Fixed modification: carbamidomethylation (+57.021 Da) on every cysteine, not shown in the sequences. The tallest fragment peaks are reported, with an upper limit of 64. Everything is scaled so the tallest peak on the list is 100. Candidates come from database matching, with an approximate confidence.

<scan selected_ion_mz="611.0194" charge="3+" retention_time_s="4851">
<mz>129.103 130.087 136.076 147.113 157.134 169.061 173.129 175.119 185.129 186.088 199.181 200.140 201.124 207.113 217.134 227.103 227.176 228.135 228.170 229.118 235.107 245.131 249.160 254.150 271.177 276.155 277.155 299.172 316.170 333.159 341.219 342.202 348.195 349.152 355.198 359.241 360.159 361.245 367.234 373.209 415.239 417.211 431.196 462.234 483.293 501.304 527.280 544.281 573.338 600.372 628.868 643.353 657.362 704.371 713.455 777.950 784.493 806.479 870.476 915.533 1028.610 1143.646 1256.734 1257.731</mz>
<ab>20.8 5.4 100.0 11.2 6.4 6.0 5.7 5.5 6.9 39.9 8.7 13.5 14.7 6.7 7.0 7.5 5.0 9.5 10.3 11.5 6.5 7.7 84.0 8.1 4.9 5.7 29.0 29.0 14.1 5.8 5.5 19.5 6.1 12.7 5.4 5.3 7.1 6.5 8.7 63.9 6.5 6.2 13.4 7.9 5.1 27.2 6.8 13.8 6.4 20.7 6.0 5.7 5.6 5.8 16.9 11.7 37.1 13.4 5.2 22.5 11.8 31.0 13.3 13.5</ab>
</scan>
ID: LYANLLDLMAIVKPEK
Estimated confidence: confident
Lower-ranked matches: -
PTMs: none | Elemental formula: C85H143N19O23S | Explained intensity: 86% | Cleavages seen: 14 of 15 | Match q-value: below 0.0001 | Observed mass: 1830.036 Da | Order not fixed by the main ion series: L1-Y2
Fragment annotation:
147.11,y1 +K
276.16,y2 +E
373.21,y3 +P
501.30,y4 +K
600.37,y5 +V
713.46,y6 +I
784.49,y7 +A
915.53,y8 +M
1028.61,y9 +L
1143.65,y10 +D
1256.73,y11 +L
628.87,y11++
777.95,y14++ +ANL
277.16,b2 +LY
348.20,b3 +A
462.23,b4 +N
129.10,y1-H2O
130.09,y1-NH3
355.20,y3-H2O
483.29,y4-H2O
249.16,a2
157.13,int(AI-CO)
185.13,int(AI)
186.09,int(AN)
199.18,int(LL-CO)
200.14,int(NL-CO)
201.12,int(LD-CO)
207.11,int(YA-CO)
227.10,int(PE)
227.18,int(LL)
228.14,int(NL)
228.17,int(VK)
229.12,int(LD)
235.11,int(YA)
245.13,int(LM)
299.17,int(ANL)
316.17,int(LMA)
341.22,int(NLL)
342.20,int(LLD)
349.15,int(YAN)
360.16,int(DLM)
415.24,int(MAIV)
431.20,int(DLMA)
136.08,Imm-Y
1257.73,y11 M+1

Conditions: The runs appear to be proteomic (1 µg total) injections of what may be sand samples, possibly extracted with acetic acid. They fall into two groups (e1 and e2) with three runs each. Digestion enzyme: trypsin. Ion dissociation was performed by HCD.